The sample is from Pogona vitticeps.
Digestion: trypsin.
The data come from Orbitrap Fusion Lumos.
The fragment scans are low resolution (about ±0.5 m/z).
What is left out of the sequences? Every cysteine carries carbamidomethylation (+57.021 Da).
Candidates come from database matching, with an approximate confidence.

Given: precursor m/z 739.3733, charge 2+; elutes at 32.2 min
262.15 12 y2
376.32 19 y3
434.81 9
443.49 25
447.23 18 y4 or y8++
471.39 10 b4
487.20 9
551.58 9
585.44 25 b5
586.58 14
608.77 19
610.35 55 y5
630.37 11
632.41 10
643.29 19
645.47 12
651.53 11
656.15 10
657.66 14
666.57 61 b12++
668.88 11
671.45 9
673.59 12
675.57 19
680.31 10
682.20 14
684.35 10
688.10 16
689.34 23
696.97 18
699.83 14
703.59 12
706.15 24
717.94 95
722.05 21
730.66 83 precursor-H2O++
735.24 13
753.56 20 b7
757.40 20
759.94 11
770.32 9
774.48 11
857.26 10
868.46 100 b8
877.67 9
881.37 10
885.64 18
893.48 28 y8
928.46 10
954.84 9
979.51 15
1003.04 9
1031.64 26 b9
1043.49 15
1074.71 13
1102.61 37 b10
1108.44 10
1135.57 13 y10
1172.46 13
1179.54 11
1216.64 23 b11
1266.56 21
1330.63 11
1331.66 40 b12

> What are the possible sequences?
SVRKNPADYANDK
Confidence: confident

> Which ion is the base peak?
m/z 868.46 is labelled b8, which refers to the first 8 residues (SVRKNPAD), charge 1+.

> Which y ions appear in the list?
y2, y3, y5, y8 and y10.